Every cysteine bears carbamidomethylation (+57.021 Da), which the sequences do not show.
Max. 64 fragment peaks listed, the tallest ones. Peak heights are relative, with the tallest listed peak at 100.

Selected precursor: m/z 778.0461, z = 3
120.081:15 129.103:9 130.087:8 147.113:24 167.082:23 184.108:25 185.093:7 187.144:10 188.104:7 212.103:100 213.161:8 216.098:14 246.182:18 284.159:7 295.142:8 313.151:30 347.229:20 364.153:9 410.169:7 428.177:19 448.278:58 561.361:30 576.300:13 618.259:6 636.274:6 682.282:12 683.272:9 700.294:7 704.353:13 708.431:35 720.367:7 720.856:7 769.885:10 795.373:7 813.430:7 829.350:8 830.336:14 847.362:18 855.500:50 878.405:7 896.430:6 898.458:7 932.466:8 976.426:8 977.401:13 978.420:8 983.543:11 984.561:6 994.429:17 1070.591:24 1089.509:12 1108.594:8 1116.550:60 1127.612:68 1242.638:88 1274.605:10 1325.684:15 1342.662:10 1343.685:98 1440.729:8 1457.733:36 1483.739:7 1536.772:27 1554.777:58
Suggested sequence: LVAEDQLASMSAPSDIQAMQAR, 90%
Modified residues: none; Formula: C96H162N28O35S2; Calculated monoisotopic mass: 2331.1199 Da; Cleavages seen: 5 of 21; Order not fixed by the main ion series: L1-V2, A3-A12, P13-S14, D15-I16, A18-R22
What each peak is: 576.300 is y5, 704.353 is y6, 932.466 is y8, 1116.550 is y10, 213.161 is b2

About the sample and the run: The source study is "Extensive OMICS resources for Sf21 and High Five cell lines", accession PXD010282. Organisms in this study: Spodoptera frugiperda and Trichoplusia ni. Sample conditions: strain: High Five; material: cells; extract: tryptic peptides, high pH reversed-phase prefractionated; method: MaxQuant Andromeda peak list, HCD FTMS. Digested with trypsin. Fragment m/z values are singly charged equivalents where a charge could be assigned, and as recorded otherwise.